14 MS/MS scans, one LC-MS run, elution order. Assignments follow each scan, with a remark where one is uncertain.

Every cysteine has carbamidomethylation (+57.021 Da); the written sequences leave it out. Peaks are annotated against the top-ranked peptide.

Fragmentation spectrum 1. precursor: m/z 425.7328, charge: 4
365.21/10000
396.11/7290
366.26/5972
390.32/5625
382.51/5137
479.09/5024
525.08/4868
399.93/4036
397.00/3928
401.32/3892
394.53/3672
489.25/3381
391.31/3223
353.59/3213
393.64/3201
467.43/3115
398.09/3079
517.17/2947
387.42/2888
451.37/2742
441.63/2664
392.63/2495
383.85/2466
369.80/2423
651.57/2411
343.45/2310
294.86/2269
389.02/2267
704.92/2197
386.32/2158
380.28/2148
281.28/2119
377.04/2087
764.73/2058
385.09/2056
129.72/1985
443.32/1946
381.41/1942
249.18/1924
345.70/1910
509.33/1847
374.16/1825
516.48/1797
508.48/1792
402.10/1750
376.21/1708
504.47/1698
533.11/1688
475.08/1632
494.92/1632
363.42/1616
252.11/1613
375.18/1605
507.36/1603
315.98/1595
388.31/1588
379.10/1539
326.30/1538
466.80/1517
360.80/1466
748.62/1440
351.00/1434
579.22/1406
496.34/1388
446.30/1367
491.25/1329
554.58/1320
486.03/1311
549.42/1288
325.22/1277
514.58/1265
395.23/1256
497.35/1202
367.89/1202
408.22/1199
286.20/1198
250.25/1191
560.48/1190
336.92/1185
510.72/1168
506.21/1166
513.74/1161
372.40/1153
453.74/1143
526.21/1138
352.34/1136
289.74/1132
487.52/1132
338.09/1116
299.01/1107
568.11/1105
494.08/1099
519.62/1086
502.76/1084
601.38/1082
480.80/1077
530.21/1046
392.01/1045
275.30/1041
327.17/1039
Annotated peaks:
- 275.30: y2
- 390.32: y3
- 489.25: y8^2+
- 509.33: b5
- 399.93: b11^3+
Putative peptide: EHGKGTNLVLFNDKK (90%)
Monoisotopic mass: 1698.9053 Da
Error: -1.9 ppm

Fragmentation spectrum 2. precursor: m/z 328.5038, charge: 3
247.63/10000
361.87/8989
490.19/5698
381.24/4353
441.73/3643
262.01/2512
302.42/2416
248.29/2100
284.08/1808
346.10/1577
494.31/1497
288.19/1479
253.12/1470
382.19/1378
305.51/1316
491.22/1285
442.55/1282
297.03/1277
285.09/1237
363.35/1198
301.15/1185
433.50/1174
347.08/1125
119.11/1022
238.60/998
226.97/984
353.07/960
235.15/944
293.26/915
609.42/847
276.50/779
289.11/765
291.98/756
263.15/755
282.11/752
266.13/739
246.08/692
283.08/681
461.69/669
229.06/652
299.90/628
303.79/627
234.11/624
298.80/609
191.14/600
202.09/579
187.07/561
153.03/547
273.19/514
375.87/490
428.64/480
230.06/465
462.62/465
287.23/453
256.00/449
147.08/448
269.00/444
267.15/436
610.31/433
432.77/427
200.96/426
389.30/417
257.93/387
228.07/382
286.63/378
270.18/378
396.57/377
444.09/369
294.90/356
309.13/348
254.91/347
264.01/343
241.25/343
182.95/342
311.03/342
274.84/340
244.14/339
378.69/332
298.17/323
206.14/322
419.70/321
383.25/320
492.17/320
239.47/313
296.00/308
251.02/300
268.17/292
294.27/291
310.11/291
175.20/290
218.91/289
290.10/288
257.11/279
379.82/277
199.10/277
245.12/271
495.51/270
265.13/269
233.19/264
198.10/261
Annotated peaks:
- 147.08: y1
- 284.08: y2
- 381.24: y3
- 494.31: y4
- 247.63: y4^2+
- 609.42: y5
- 305.51: y5^2+
- 361.87: y6^2+
- 441.73: y7^2+
- 262.01: b2
- 490.19: b4
- 302.42: b5^2+
- 293.26: b5-18^2+
- 382.19: y3 13C
- 491.22: b4 13C
- 610.31: y5 13C
Putative peptide: TCIDLPHK (99%)
Monoisotopic mass: 982.4906 Da
Error: -1.0 ppm

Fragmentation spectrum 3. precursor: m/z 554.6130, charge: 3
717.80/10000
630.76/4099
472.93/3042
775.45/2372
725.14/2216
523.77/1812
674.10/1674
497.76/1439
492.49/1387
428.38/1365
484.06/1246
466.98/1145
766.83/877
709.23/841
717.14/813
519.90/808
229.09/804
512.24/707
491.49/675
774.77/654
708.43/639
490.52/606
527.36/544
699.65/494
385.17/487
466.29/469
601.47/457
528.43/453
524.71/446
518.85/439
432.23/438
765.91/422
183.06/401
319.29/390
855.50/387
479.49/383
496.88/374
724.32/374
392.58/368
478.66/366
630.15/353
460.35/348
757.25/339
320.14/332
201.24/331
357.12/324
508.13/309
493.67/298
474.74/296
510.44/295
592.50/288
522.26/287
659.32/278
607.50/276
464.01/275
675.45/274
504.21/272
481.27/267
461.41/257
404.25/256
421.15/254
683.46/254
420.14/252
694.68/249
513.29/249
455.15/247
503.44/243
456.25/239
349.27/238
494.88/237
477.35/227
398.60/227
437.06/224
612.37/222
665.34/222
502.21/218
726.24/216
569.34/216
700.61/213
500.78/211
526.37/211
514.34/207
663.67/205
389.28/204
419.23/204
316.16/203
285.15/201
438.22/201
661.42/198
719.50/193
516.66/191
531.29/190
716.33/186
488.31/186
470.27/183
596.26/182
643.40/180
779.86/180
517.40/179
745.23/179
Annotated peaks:
- 432.23: y4
- 569.34: y5
- 855.50: y8
- 428.38: y8^2+
- 492.49: y9^2+
- 630.76: y11^2+
- 674.10: y12^2+
- 717.80: y13^2+
- 229.09: b2
- 316.16: b3
- 472.93: y13-18^3+ or y13-17^3+
Putative peptide: LDSSYLQATNHLSGR (99%)
Monoisotopic mass: 1660.8169 Da
Error: +0.2 ppm

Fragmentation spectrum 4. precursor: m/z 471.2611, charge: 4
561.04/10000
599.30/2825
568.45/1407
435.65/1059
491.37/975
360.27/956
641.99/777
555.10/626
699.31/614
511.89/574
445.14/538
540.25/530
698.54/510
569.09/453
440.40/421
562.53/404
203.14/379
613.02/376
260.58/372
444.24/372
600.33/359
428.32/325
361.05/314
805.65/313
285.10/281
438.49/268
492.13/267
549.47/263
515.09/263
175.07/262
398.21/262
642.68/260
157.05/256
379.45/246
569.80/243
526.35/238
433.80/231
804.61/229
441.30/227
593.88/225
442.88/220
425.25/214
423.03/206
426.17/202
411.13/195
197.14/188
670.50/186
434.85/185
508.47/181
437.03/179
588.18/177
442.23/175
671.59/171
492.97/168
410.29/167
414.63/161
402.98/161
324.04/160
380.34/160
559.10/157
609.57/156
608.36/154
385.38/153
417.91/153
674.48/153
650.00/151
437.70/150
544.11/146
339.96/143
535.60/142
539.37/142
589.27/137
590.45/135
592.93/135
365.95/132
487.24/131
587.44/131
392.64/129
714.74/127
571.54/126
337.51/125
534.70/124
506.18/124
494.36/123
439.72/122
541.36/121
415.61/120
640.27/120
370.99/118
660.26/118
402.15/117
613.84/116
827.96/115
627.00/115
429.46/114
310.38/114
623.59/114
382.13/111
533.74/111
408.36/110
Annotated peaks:
- 491.37: y9^2+
- 360.27: y10^3+
- 568.45: y11^2+
- 641.99: y12^2+
- 698.54: y13^2+
- 561.04: y15^3+
- 599.30: y16^3+
- 203.14: b2
- 804.61: b7
- 175.07: a2
Putative peptide: SDFHLFGPPGKKDPVLK (99%)
Monoisotopic mass: 1881.0149 Da
Error: +0.2 ppm

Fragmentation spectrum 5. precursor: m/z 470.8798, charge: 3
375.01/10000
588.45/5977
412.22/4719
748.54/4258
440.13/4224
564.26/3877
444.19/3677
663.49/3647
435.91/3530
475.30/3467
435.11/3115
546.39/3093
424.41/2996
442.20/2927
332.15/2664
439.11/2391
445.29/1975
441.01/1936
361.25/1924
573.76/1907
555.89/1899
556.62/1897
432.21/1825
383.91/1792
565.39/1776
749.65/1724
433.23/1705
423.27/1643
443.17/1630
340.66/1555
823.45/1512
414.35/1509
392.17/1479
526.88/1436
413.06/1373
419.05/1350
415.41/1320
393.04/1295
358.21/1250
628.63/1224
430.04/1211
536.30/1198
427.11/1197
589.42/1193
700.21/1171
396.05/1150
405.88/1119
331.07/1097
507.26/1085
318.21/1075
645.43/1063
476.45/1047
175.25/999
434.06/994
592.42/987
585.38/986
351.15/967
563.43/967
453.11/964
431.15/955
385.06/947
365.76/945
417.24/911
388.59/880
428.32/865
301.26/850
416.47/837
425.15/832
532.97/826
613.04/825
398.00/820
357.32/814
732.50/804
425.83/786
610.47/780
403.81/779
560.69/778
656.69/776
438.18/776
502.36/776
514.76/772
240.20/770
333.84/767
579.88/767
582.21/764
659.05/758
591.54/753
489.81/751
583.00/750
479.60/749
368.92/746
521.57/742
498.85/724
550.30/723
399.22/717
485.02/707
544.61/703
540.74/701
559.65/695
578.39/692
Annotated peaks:
- 175.25: y1
- 361.25: y2
- 475.30: y3
- 588.45: y4
- 748.54: y5
- 375.01: y5^2+
- 424.41: y6^2+
- 453.11: y7^2+
- 507.26: b5
- 564.26: b6
- 663.49: b7
- 332.15: b7^2+
- 823.45: b8
- 412.22: b8^2+
- 476.45: y3 13C
- 565.39: b6 13C
- 589.42: y4 13C
- 749.65: y5 13C
Putative peptide: SCSTAGVCINWR (99%)
Monoisotopic mass: 1409.6180 Da
Error: -0.3 ppm

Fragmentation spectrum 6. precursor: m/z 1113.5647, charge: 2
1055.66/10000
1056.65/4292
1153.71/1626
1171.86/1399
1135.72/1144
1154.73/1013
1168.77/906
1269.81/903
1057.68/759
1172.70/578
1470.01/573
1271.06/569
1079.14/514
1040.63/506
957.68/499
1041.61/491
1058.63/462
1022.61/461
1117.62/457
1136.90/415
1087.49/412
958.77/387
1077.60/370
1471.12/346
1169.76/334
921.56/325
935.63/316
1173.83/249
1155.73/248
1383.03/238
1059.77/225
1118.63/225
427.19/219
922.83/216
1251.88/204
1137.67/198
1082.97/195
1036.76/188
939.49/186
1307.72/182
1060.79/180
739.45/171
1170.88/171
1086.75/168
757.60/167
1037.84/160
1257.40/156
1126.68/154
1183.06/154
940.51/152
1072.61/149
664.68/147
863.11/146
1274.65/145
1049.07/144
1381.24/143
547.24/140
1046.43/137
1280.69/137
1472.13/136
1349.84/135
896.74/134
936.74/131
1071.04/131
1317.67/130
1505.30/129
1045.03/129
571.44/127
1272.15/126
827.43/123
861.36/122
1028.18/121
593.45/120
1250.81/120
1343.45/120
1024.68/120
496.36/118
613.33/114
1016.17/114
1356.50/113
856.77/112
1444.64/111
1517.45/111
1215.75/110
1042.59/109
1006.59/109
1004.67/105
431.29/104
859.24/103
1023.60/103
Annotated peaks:
- 1055.66: y10
- 1168.77: y11
- 1269.81: y12
- 1383.03: y13
- 1470.01: y14
- 1171.86: b12
- 1251.88: y12-18
- 1040.63: b11-18
- 1153.71: b12-18
- 1056.65: y10 13C
- 1154.73: b12-18 13C
- 1169.76: y11 13C
- 1172.70: b12 13C
- 1471.12: y14 13C
Putative peptide: GSPAEESVSLTLPPNTVEGSVR (90%)
Monoisotopic mass: 2225.1176 Da
Error: -1.2 ppm

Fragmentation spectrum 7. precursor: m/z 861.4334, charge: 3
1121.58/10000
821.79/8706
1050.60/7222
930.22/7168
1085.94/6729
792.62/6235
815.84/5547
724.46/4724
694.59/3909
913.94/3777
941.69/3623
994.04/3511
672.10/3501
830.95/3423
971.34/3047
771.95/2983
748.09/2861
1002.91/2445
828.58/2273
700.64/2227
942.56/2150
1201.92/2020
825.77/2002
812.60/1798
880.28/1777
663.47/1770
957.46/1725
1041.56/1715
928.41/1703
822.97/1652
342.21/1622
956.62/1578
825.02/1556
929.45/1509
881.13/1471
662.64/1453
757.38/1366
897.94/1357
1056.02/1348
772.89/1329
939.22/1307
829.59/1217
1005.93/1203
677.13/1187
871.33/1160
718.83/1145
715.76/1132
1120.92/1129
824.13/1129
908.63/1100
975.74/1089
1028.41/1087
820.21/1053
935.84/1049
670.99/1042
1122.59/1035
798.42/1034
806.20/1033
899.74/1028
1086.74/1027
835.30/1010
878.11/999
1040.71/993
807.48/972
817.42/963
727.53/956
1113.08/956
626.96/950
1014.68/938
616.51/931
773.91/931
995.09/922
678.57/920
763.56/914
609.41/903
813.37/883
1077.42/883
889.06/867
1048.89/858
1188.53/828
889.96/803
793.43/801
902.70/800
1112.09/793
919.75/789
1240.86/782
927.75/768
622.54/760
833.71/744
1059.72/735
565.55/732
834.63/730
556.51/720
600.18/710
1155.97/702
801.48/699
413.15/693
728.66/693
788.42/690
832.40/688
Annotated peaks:
- 342.21: y2
- 413.15: y3
- 757.38: y7
- 941.69: y9
- 801.48: b8
- 565.55: b12^2+
- 622.54: b13^2+
- 672.10: b14^2+
- 771.95: b16^2+
- 821.79: b17^2+
- 878.11: b18^2+
- 913.94: b19^2+
- 971.34: b20^2+
- 1014.68: b21^2+
- 1085.94: b23^2+
- 724.46: b23^3+
- 1121.58: b24^2+
- 1112.09: b24-18^2+
- 942.56: y9 13C
Putative peptide: SVDRASGKASAVNVSLVLADSAAACY (99%)
Monoisotopic mass: 2581.2806 Da
Error: -0.9 ppm

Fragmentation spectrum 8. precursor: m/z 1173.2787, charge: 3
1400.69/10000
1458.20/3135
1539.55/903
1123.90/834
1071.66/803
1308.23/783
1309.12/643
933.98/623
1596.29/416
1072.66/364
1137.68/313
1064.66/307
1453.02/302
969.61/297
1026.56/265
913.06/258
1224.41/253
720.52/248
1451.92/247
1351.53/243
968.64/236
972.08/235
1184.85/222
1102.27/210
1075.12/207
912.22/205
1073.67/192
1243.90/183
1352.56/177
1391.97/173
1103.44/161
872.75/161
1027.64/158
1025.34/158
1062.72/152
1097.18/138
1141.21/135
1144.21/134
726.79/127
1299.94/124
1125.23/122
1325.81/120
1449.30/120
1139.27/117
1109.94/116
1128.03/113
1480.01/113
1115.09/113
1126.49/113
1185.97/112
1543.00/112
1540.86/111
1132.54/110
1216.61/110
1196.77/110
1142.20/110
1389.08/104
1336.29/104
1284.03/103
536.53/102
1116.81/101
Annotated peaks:
- 1071.66: y8
- 1184.85: y9
- 1451.92: y12
- 912.22: y15^2+
- 1351.53: y24^2+
- 933.98: y25^3+
- 972.08: y26^3+
- 1026.56: y27^3+
- 1596.29: y28^2+
- 1064.66: y28^3+
- 1102.27: y29^3+
- 720.52: b6
- 1185.97: y9 13C
Putative peptide: TLINYDPSPASNPVIIRTNPAVIPIECHYPR (90%)
Monoisotopic mass: 3516.8188 Da
Error: -1.3 ppm

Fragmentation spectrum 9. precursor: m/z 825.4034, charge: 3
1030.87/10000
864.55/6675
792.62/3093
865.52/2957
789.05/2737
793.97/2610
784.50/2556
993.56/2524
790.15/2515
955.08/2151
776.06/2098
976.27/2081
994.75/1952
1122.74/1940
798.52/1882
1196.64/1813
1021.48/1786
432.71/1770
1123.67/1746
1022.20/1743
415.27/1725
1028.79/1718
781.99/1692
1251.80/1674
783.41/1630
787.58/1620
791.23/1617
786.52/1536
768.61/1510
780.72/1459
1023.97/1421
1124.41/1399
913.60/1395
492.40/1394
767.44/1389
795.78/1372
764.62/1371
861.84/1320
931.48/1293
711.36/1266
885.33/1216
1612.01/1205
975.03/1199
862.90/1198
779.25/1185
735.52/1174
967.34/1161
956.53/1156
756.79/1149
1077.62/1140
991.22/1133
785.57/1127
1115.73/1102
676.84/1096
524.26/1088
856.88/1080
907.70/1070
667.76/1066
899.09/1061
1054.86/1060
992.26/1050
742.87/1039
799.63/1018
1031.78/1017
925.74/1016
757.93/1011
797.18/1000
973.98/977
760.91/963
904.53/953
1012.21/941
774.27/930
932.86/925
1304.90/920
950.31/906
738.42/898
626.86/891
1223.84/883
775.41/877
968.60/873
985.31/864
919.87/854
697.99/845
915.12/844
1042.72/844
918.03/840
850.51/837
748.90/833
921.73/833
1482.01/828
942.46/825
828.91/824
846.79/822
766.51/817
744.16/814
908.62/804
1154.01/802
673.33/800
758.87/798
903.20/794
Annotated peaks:
- 492.40: y4
- 767.44: y6
- 864.55: y7
- 993.56: y8
- 1122.74: y9
- 776.06: y13^2+
- 1030.87: y18^2+
- 415.27: b4
- 1251.80: b12
- 1042.72: b19^2+
- 865.52: y7 13C
- 994.75: y8 13C
- 1123.67: y9 13C
Putative peptide: TSILPEDAPLDVTEEPFQTSER (90%)
Monoisotopic mass: 2473.1860 Da
Error: +0.9 ppm

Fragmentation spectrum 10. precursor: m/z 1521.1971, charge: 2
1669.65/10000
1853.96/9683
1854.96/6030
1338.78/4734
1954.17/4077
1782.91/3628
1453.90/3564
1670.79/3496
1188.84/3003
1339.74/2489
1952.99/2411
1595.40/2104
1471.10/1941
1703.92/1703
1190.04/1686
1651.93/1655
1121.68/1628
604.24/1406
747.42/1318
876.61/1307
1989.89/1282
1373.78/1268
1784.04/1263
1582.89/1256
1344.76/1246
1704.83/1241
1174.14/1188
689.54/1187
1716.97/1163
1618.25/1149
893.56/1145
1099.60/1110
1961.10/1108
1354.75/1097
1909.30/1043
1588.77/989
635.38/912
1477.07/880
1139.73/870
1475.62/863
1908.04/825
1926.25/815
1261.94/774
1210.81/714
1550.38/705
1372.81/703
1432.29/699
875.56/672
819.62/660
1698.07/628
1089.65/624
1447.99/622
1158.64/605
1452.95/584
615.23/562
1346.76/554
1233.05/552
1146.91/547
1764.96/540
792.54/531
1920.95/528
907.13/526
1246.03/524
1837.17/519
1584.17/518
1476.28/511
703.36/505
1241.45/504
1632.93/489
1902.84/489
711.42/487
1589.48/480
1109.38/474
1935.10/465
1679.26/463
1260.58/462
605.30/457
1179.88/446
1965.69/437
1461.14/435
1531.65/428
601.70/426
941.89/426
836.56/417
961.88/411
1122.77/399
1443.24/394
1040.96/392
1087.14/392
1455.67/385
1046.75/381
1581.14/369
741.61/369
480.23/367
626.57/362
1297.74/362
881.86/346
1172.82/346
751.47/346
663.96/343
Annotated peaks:
- 604.24: y5
- 751.47: y6
- 1121.68: y9
- 1338.78: y11
- 1453.90: y12
- 1582.89: y13
- 1669.65: y14
- 1782.91: y15
- 1853.96: y16
- 1952.99: y17
- 1297.74: y23^2+
- 1471.10: y26^2+
- 893.56: b8
- 1089.65: b10
- 1188.84: b11
- 1372.81: b13
- 1588.77: b15
- 1703.92: b16
- 1920.95: b18
- 1651.93: y14-18
- 1764.96: y15-18
- 1935.10: y17-18
- 747.42: b7-18
- 875.56: b8-18
- 876.61: b8-17
- 1354.75: b13-18
- 1902.84: b18-18
- 1344.76: a13
- 605.30: y5 13C
- 1122.77: y9 13C
- 1190.04: b11 13C
- 1339.74: y11 13C
- 1670.79: y14 13C
- 1704.83: b16 13C
- 1784.04: y15 13C
- 1854.96: y16 13C
Putative peptide: TACDLGFQPVVAISEDGCCPIFSCIPK (99%)
Monoisotopic mass: 3040.3803 Da
Error: -0.2 ppm

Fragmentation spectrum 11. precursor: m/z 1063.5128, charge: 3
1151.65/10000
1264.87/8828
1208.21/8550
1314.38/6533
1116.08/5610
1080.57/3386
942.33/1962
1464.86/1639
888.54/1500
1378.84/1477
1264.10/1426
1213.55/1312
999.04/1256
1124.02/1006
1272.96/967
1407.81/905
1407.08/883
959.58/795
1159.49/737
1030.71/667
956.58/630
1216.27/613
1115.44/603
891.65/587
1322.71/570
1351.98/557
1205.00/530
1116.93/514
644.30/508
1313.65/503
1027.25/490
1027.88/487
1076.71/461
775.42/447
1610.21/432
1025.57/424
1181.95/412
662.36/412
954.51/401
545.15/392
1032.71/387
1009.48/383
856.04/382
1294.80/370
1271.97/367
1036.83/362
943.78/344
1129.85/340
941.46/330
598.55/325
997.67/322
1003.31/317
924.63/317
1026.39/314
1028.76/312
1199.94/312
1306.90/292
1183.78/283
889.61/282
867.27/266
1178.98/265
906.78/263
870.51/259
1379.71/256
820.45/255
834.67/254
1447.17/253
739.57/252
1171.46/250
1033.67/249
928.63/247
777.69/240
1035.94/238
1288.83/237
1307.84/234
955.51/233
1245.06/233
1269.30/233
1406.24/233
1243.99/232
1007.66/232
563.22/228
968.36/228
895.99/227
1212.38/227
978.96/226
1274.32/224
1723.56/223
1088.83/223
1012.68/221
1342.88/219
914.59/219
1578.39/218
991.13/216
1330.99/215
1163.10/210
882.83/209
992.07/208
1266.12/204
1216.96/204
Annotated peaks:
- 856.04: y15^2+
- 891.65: y16^2+
- 942.33: y17^2+
- 1264.10: y23^2+
- 1407.08: y26^2+
- 563.22: b6
- 662.36: b7
- 775.42: b8
- 959.58: b10
- 1030.71: b11
- 1407.81: b14
- 644.30: b7-18
- 888.54: y8 or b9
Putative peptide: GGM[+15.9949]DGEVLLAAYITAAYMERGDTPESTVVR (90%)
Monoisotopic mass: 3187.5166 Da
Error: +0.0 ppm

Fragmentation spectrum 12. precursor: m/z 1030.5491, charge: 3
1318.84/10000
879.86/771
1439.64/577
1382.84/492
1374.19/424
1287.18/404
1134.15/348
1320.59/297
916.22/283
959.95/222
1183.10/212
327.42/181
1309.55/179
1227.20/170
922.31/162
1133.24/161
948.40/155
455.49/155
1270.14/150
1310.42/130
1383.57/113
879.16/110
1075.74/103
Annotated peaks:
- 1183.10: y21^2+
Putative peptide: NVLQPSSVDSQTAM[+15.9949]VLVNAIVFKGLWEK (60%)

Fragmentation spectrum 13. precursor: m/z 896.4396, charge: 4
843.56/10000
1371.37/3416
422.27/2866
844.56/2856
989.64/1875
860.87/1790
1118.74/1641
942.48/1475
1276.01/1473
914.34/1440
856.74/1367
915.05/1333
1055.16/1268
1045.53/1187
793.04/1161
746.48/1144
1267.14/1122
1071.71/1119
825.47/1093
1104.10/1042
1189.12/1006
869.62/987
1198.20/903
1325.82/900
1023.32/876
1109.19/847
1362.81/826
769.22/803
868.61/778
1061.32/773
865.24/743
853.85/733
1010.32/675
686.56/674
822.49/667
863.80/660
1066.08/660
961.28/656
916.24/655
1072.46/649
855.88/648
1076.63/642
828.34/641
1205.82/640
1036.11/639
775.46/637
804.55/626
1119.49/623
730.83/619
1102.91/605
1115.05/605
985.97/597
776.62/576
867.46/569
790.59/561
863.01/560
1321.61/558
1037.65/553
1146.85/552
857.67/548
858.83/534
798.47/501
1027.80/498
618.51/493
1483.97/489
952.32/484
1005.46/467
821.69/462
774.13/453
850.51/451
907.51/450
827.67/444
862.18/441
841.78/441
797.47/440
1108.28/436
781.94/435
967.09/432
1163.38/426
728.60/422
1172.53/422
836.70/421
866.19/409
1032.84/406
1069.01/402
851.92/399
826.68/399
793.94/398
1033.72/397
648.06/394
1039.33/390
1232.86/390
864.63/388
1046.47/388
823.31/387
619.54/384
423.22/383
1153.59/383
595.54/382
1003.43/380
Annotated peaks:
- 618.51: y5
- 746.48: y7
- 843.56: y8
- 422.27: y8^2+
- 942.48: y9
- 1071.71: y30^3+
- 1072.46: b10
- 1118.74: b21^2+
- 825.47: y8-18
- 844.56: y8 13C
Putative peptide: GAIEWEGIESGSVEQAVAKFFSASCVPGATIEQK (90%)
Monoisotopic mass: 3581.7348 Da
Error: -1.5 ppm

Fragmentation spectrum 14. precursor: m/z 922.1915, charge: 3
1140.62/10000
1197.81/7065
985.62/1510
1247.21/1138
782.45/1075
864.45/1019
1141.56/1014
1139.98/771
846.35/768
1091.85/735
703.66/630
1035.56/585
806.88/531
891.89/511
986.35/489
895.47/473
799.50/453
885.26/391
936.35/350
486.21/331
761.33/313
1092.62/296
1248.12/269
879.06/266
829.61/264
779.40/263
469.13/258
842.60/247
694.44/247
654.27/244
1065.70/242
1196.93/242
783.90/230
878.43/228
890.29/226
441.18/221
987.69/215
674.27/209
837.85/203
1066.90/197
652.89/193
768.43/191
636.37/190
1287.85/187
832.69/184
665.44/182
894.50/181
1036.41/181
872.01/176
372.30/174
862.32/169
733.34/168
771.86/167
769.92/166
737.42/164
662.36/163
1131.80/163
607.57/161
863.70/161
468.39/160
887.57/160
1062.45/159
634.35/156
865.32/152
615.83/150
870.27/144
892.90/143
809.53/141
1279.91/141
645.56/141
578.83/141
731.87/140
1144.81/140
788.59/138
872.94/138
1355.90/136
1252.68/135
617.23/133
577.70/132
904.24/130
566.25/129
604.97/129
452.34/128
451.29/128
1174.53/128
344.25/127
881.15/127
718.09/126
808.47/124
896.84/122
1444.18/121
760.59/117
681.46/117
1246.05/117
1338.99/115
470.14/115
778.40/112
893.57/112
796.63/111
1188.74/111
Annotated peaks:
- 782.45: y7
- 895.47: y8
- 1065.70: y10
- 936.35: y17^2+
- 985.62: y18^2+
- 1091.85: y20^2+
- 1140.62: y21^2+
- 1247.21: y23^2+
- 486.21: b5
- 469.13: b5-17
- 1066.90: y10 13C
Putative peptide: TGNVNPLVVDLVTYTLGLLPSPTPKR (90%)
Monoisotopic mass: 2763.5535 Da
Error: -0.3 ppm

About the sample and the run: The biological material was derived from Gallus gallus. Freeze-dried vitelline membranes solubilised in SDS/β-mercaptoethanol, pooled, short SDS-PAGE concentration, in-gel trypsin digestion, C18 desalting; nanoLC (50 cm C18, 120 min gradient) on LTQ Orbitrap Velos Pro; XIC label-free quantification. Experimental condition: strain: Lohmann Tradition laying hens; material: egg vitelline membrane; time: 0 days (freshly laid); treatment: none (freshly laid). Peptides were generated by digestion with trypsin. Instrument = LTQ Orbitrap Velos. Fragment m/z values are accurate only to about 0.5.